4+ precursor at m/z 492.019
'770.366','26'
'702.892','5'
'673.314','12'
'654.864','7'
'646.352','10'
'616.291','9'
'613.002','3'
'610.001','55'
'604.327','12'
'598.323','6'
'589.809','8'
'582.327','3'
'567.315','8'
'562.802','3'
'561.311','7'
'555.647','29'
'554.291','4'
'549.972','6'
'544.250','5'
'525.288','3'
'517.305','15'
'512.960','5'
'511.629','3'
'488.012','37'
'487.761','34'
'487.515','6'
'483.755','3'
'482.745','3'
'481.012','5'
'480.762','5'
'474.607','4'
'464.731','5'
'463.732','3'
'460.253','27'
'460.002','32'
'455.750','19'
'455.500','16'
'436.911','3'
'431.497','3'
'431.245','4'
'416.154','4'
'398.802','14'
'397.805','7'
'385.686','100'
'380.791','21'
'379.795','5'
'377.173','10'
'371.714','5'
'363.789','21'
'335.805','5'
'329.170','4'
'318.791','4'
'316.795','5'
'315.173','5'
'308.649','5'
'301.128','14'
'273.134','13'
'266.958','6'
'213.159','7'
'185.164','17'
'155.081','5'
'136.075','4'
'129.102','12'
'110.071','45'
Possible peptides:
- HYDKILAHSRIRGRDQ - strong, 90%
Elemental formula: C84H137N31O24; Theoretical neutral mass: 1964.0453 Da; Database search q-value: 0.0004; Protein: Periostin (POSTN, Q15063); Precursor neutral mass: 1964.047 Da
What each peak is:
m/z 110.071: imm H
m/z 136.075: imm Y
m/z 273.134: a2
m/z 301.128: b2
m/z 329.170: b5²⁺
m/z 416.154: b3
m/z 436.911: y11³⁺
m/z 474.607: y12³⁺
m/z 487.515: precursor-H2O⁴⁺
m/z 487.761: precursor-NH3⁴⁺
m/z 488.012: precursor-NH3⁴⁺ 13C
m/z 517.305: y13³⁺
m/z 544.250: b4
m/z 554.291: y9-NH3²⁺
m/z 555.647: y14³⁺
m/z 562.802: y9²⁺
m/z 589.809: y10-NH3²⁺
m/z 598.323: y10²⁺
m/z 610.001: y15³⁺
m/z 646.352: y11-NH3²⁺
m/z 654.864: y11²⁺
m/z 702.892: y12-NH3²⁺

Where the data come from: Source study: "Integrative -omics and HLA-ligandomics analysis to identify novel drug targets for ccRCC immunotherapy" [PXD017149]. The sample comes from Homo sapiens. The sample: material: tumor tissue; clinical group: clear cell renal cell carcinoma; extract: HLA class II peptides (Tü39 and L243 immunoprecipitation). Proteolytic digestion was not part of the sample preparation. Instrument = LTQ Orbitrap; fragmentation = HCD.